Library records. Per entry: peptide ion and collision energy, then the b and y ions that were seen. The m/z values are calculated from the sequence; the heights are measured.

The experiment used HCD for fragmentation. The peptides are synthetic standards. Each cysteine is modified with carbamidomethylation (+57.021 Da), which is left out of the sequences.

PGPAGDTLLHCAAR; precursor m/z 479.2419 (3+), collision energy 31
155.081	50	b2
175.119	19	y1
246.156	5	y2
252.134	4	b3
307.645	32	y5++
317.193	10	y3
323.171	5	b4
364.187	14	y6++
380.193	4	b5
420.729	4	y7++
471.253	16	y8++
477.224	52	y4
480.251	32	b10++
495.220	13	b6
528.766	7	y9++
557.277	58	y10++
592.796	59	y11++
596.267	9	b7
614.283	60	y5
641.322	63	y12++
669.833	100	y13++
709.352	10	b8
727.367	35	y6
822.436	6	b9
840.451	11	y7
941.499	11	y8
1056.526	4	y9
1113.547	9	y10
1184.584	8	y11

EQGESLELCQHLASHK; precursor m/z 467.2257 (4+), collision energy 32
147.113	40	y1
258.108	20	b2
284.172	20	y2
315.130	9	b3
327.496	3	y8+++
346.696	7	y6++
365.191	5	y9+++
371.204	20	y3
410.725	3	y7++
442.241	31	y4
444.173	8	b4
490.740	88	y8++
531.205	28	b5
547.282	100	y9++
555.325	33	y5
611.803	62	y10++
644.289	10	b6
692.384	38	y6
711.862	5	y12++
773.331	5	b7
820.442	18	y7
980.473	14	y8

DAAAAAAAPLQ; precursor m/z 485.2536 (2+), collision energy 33
147.076	100	y1
187.071	34	b2
258.108	45	b3
260.160	14	y2
329.146	24	b4
357.213	77	y3
400.183	16	b5
428.250	15	y4
471.220	17	b6
499.287	2	y5
542.257	15	b7
570.325	1	y6
613.294	5	b8
641.362	1	y7
710.347	1	b9

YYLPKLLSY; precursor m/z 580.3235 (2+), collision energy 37
182.081	50	y1
269.113	40	y2
327.134	100	b2
360.718	10	y6++
382.197	3	y3
440.218	5	b3
495.281	5	y4
623.376	17	y5
720.429	95	y6
778.450	9	b6
833.513	26	y7
891.534	3	b7

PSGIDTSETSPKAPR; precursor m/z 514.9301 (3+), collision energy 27
175.119	2	y1
185.092	19	b2
242.114	7	b3
272.172	4	y2
284.682	8	y5++
328.198	4	y6++
343.209	4	y3
355.198	6	b4
378.722	11	y7++
443.243	2	y8++
470.225	5	b5
471.304	2	y4
486.759	7	y9++
537.283	19	y10++
568.357	12	y5
594.796	38	y11++
636.309	2	b13++
651.338	10	y12++
655.389	5	y6
679.849	72	y13++
723.365	100	y14++
756.436	7	y7
787.347	3	b8
972.511	3	y9
1188.585	2	y11

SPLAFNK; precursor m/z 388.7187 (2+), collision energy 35
147.113	100	y1
185.092	41	b2
240.134	8	y4++
261.156	50	y2
298.176	9	b3
345.203	50	y6++
408.224	35	y3
479.261	76	y4
516.282	7	b5
592.345	52	y5

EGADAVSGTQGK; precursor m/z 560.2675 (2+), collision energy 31
147.113	1	y1
187.071	14	b2
204.134	9	y2
258.108	8	b3
332.193	7	y3
338.685	1	y7++
373.135	5	b4
433.241	5	y4
444.173	6	b5
490.262	20	y5
543.241	2	b6
577.294	100	y6
630.273	1	b7
676.362	47	y7
747.400	20	y8
788.342	1	b9
862.427	19	y9
933.464	5	y10
990.485	3	y11

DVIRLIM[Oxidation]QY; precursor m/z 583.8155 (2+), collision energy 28
182.081	26	y1
215.103	25	b2
310.140	26	y2
328.187	3	b3
355.732	2	b6++
429.249	24	b7++
457.175	24	y3
484.288	16	b4
493.279	5	b8++
570.259	3	y4
597.372	22	b5
683.343	2	y5
710.456	94	b6
839.444	18	y6
857.491	100	b7
952.528	23	y7
985.550	36	b8

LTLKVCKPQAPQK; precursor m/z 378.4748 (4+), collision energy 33
147.113	51	y1
215.139	33	b2
275.171	7	y2
334.690	20	y6++
372.224	59	y3
395.225	32	y10+++
432.920	26	y11+++
443.261	22	y4
466.603	47	y12+++
478.753	38	y8++
528.287	76	y9++
571.320	14	y5
592.334	100	y10++
668.373	83	y6
796.468	19	y7
956.498	16	y8
1055.567	9	y9

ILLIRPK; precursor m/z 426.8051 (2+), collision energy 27
147.113	1	y1
227.175	28	b2
244.166	2	y2
313.721	8	y5++
340.259	3	b3
370.263	10	y6++
400.267	5	y3
513.351	25	y4
626.435	100	y5
739.519	30	y6

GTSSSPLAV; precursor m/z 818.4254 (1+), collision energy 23
189.123	1	y2
246.108	1	b3
302.207	1	y3
333.140	1	b4
399.260	100	y4
420.173	5	b5
486.292	10	y5
517.225	2	b6
573.324	3	y6
630.309	18	b7
660.356	4	y7
701.346	44	b8

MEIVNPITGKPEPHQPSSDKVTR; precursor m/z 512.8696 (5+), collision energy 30
175.119	9	y1
252.169	4	y4++
261.090	84	b2
276.167	6	y2
374.174	23	b3
375.235	13	y3
385.535	6	y10+++
417.886	25	y11+++
445.241	41	y8++
473.243	11	b4
493.251	22	y13+++
503.330	15	y4
509.270	15	y9++
554.957	9	y15+++
577.799	10	y10++
587.286	43	b5
588.639	90	y16+++
626.326	86	y11++
626.334	86	y17+++
658.685	93	y18+++
684.339	10	b6
690.847	4	y12++
696.699	29	y19+++
705.389	7	y6
729.369	4	b20+++
729.722	8	y20+++
739.373	100	y13++
772.401	5	b14++
792.421	10	y7
803.421	7	y14++
831.932	18	y15++
882.455	40	y16++
889.474	95	y8
938.997	10	y17++
987.524	11	y18++
1017.532	11	y9
1251.644	3	y11

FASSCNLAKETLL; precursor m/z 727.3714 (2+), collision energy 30
132.102	20	y1
219.113	100	b2
245.186	43	y2
306.145	23	b3
346.234	2	y3
475.276	4	y4
553.208	2	b5
554.758	11	b10++
574.803	2	y10++
603.371	31	y5
605.282	10	b11++
661.824	2	b12++
667.250	5	b6
674.408	29	y6
780.334	12	b7
787.492	10	y7
851.372	13	b8
901.535	11	y8
979.467	4	b9
1061.566	8	y9
1108.509	13	b10
1148.598	12	y10
1209.557	26	b11
1235.630	19	y11
1306.667	4	y12
1322.641	2	b12

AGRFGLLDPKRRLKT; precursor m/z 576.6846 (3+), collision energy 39
120.066	5	y1
129.066	3	b2
248.160	2	y2
285.167	9	b3
337.227	1	y5++
401.275	2	y6++
449.801	100	y7++
489.257	4	b5
517.346	2	y4
602.341	9	b6
648.909	4	y11++
715.425	3	b7
722.443	1	y12++
830.452	75	b8